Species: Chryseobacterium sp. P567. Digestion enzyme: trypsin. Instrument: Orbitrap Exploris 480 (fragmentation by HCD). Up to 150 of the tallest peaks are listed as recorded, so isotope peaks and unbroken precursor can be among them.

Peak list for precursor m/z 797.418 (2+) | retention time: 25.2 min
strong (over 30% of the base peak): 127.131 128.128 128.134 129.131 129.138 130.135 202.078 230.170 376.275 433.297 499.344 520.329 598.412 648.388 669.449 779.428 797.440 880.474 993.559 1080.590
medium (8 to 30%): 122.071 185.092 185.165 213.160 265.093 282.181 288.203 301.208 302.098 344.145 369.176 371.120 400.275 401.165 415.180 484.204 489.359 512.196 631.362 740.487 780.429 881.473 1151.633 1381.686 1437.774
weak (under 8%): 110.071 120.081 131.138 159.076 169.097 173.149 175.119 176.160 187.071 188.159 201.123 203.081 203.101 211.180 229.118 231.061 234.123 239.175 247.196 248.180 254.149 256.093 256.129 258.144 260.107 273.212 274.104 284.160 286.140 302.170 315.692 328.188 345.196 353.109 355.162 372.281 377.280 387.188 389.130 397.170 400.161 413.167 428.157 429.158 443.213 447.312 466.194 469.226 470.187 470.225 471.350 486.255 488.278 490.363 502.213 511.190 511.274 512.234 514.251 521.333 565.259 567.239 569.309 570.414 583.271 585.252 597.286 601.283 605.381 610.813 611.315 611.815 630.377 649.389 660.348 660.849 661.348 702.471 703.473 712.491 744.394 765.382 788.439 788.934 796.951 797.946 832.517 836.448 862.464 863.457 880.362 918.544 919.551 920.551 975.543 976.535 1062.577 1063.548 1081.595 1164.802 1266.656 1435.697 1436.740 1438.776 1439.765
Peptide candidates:
- VLDDASLTMQSGK(+229.16), probability 0.80
- VLDDASITMQSGK(+229.16), probability 0.15
Precursor neutral mass: 1592.821 Da
Peak assignments for the first candidate:
| m/z | ion |
|---|---|
| 127.131 | reporter |
| 128.128 | reporter |
| 128.134 | reporter |
| 129.131 | reporter |
| 129.138 | reporter |
| 130.135 | reporter |
| 131.138 | reporter |
| 159.076 | AS internal |
| 185.165 | a2 |
| 187.071 | DA internal |
| 201.123 | SL internal |
| 213.160 | b2 |
| 229.118 | LD internal |
| 230.170 | intact tag |
| 231.061 | DD internal |
| 256.093 | DAS-H2O internal |
| 260.107 | MQ internal |
| 274.104 | DAS internal |
| 284.160 | SLT-H2O internal |
| 302.098 | DDA internal |
| 302.170 | SLT internal |
| 328.188 | b3 |
| 344.145 | LDD internal |
| 376.275 | y1 |
| 377.280 | y1 M+1 |
| 387.188 | DASL internal |
| 389.130 | DDAS internal |
| 415.180 | LDDA internal |
| 433.297 | y2 |
| 443.213 | b4 |
| 486.255 | a5 |
| 488.278 | y7-H2O²⁺ |
| 514.251 | b5 |
| 520.329 | y3 |
| 521.333 | y3 M+1 |
| 583.271 | b6-H2O |
| 601.283 | b6 |
| 630.377 | y4-H2O |
| 631.362 | y4-NH3 |
| 648.388 | y4 |
| 649.389 | y4 M+1 |
| 779.428 | y5 |
| 780.429 | y5 M+1 |
| 862.464 | y6-H2O |
| 863.457 | y6-NH3 |
| 880.474 | y6 |
| 881.473 | y6 M+1 |
| 975.543 | y7-H2O |
| 993.559 | y7 |
| 1062.577 | y8-H2O |
| 1080.590 | y8 |
| 1081.595 | y8 M+1 |
| 1151.633 | y9 |
| 1266.656 | y10 |
| 1381.686 | y11 |